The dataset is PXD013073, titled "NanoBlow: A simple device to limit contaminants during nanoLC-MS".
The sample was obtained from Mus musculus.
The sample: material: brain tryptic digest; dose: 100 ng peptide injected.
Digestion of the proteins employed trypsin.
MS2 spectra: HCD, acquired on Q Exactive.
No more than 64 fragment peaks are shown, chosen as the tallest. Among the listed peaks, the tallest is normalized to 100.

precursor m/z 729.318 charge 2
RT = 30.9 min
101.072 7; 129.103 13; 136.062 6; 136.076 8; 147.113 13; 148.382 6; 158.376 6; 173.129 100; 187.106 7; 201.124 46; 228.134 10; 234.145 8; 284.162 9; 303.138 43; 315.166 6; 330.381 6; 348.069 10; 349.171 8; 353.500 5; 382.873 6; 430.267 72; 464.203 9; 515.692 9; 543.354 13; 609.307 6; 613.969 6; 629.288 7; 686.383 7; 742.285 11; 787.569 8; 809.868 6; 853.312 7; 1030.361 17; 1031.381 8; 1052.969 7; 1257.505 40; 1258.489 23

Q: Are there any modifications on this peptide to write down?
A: Yes, specifically carbamidomethylation on C6.

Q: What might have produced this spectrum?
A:
#1 TVGGIC[Carbamidomethyl]QDYDSDK: 99%

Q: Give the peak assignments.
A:
101.072,imm Q
129.103,y1-H2O
136.076,imm Y
147.113,y1
173.129,a2
201.124,b2
228.134,int(GGI)
315.166,b4
349.171,y3
464.203,y4
515.692,y8++
742.285,y6
853.312,y7-NH3
1030.361,y8
1257.505,y11

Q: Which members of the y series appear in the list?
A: y1, y3, y4, y6, y8 and y11.